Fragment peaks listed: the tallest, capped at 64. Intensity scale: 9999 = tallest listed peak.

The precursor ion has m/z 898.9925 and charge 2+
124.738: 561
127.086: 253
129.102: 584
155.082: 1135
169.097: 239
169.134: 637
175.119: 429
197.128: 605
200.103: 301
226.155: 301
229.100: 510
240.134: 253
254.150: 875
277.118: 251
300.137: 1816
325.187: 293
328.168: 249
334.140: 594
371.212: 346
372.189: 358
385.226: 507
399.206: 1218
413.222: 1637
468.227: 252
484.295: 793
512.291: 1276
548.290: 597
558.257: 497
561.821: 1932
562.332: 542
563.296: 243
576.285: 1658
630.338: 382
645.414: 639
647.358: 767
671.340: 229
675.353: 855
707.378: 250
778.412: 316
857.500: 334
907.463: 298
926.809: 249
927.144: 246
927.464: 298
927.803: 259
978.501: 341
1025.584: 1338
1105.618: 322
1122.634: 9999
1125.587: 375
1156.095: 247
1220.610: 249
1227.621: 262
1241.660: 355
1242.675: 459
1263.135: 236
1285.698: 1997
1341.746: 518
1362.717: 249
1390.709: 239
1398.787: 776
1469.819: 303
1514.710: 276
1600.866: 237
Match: VPMALYPPAPDLLLMR, near certain, 99%
PTMs: none
Formula: C84H137N19O20S2
Calculated monoisotopic mass: 1795.9729 Da
Precursor mass error: -1.3 ppm
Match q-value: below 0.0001
Measured neutral mass: 1795.970 Da
Stretches of unproven order: V1-P2, P8-A9, P10-D11, L12-M15
Peak annotations:
175.119 → y1
645.414 → y5
857.500 → y7
1025.584 → y9
1122.634 → y10
561.821 → y10^2
1285.698 → y11
1398.787 → y12
1469.819 → y13
1600.866 → y14
197.128 → b2
328.168 → b3
399.206 → b4
512.291 → b5
675.353 → b6
1105.618 → y10-NH3
169.134 → a2
371.212 → a4
484.295 → a5
647.358 → a6
169.097 → int(PA)
229.100 → int(PM)
300.137 → int(PMA)
413.222 → int(PMAL)
576.285 → int(PMALY)

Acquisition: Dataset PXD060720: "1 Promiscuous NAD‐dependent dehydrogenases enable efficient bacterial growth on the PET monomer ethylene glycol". The sample is from Paracoccus denitrificans SD1. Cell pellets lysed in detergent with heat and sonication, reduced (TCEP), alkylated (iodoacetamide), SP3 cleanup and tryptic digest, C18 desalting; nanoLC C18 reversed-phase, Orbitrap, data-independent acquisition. Digestion protease: trypsin. MS instrument: Orbitrap Exploris 480 | fragmentation: HCD.